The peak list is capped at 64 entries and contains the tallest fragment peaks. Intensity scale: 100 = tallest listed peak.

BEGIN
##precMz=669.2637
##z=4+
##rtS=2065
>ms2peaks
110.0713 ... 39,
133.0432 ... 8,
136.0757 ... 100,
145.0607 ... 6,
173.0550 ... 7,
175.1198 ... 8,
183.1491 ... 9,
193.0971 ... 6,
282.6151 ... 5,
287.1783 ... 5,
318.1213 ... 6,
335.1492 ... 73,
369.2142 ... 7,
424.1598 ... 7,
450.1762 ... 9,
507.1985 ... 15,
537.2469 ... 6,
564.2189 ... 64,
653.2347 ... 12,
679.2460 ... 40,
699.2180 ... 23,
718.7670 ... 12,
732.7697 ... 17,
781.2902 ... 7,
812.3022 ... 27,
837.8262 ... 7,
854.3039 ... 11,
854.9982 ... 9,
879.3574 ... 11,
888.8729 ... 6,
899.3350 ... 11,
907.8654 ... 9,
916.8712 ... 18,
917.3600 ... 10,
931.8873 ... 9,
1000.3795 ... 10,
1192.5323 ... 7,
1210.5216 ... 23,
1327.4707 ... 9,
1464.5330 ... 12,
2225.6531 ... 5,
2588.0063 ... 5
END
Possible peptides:
1) IGNDHC(+57.02)DPEC(+57.02)EHPLTGYDGGDC(+57.02)R (99%)
Formula: C106H156N34O42S3 | Theoretical neutral mass: 2673.0278 Da | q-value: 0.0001 | From protein: Pappalysin-2 (PAPPA2, Q9BXP8) | Organism: Homo sapiens | Neutral mass: 2673.026 Da
Peaks accounted for:
- 136.08: immonium Y
- 335.15: y2
- 564.22: y5
- 679.25: y6
- 110.07: immonium H
- 812.30: b7
- 1210.52: y11
- 916.87: b16++
- 732.77: b12++
- 507.20: y4
- 1464.53: b12
- 653.23: int. PEC(+57.02)EH
- 899.34: y8
- 879.36: b15-H2O++
- 1000.38: y9
- 1327.47: b11
- 907.87: b16-H2O++
- 931.89: y16++
- 450.18: y3
- 133.04: immonium C(cam)
- 175.12: y1
- 781.29: b13++
- 173.06: int. DG
- 837.83: b14++
- 369.21: int. PLTG
- 424.16: int. GNDH
- 537.25: b5
- 318.12: y2-NH3
- 145.06: int. DG-CO
- 282.62: y5++

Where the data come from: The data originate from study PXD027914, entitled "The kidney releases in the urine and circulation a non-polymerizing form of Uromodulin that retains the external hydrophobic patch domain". The sample was taken from Homo sapiens. The sample: material: urine; method: Orbitrap Exploris 480, FAIMS 3 compensation voltages, 180 min gradient. Proteins were cut into peptides with trypsin. Peptide fragmentation: HCD.